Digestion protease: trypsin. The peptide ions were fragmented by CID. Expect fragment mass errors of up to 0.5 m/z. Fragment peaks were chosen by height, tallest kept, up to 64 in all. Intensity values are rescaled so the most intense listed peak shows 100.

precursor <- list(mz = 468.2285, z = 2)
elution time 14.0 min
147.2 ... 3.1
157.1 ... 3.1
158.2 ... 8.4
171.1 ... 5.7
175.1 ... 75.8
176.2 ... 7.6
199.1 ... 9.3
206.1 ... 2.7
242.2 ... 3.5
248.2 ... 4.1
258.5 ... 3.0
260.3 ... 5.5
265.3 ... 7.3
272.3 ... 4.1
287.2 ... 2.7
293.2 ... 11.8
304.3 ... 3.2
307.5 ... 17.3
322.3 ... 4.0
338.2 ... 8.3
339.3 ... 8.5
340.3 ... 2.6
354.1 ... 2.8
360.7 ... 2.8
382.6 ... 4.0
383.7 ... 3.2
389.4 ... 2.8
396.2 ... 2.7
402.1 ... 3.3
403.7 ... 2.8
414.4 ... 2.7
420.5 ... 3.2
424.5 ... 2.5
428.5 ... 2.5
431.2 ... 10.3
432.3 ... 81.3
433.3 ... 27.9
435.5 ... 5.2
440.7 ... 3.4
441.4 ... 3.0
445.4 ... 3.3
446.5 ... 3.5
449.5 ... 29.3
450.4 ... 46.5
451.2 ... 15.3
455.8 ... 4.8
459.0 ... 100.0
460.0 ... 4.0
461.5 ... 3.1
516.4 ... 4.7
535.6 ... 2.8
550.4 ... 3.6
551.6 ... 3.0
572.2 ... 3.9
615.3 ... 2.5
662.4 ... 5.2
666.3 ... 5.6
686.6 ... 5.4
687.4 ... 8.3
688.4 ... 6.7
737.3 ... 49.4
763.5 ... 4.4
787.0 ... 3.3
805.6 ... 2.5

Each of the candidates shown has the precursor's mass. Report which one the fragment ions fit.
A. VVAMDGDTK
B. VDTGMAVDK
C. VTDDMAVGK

Final answer: A, VVAMDGDTK.

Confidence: confident
Ions assigned: {"459.0": "prec-H2O++", "737.3": "y7", "199.1": "b2", "171.1": "a2", "666.3": "y6", "248.2": "y2", "242.2": "a3", "147.2": "y1"}